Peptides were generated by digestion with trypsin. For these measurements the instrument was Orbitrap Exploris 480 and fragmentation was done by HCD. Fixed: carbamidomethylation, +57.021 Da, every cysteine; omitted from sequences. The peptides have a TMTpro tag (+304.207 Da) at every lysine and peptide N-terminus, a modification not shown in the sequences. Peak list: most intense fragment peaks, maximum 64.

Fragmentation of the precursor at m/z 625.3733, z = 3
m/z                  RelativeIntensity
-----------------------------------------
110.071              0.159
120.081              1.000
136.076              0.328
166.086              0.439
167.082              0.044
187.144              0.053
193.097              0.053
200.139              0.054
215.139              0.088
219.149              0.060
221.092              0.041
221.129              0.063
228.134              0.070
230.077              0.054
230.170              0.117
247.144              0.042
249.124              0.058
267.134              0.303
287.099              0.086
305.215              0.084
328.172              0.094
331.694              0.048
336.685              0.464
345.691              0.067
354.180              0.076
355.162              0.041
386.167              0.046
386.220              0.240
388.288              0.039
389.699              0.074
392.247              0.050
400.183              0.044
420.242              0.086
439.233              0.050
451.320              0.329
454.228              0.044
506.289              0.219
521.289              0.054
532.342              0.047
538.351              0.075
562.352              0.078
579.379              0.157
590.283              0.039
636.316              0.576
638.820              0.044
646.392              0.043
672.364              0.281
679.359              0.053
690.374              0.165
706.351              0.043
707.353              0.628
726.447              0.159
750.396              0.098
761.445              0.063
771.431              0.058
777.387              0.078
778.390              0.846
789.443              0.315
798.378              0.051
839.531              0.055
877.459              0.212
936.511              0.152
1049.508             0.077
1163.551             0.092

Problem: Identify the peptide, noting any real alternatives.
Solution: {"SNPSVFVIFQK": "confident"}

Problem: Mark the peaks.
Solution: [(120.081, "immonium F"), (305.215, "tag ion"), (392.247, "b1+"), (451.320, "y1+"), (506.289, "b2+"), (562.352, "y2-NH3+"), (579.379, "y2+"), (672.364, "b4-H2O+"), (690.374, "b4+"), (726.447, "y3+"), (761.445, "a5+"), (771.431, "b5-H2O+"), (789.443, "b5+"), (839.531, "y4+"), (936.511, "b6+")]

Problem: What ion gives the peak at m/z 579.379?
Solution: m/z 579.379: y2+, the last 2 residues (QK), charge 1+.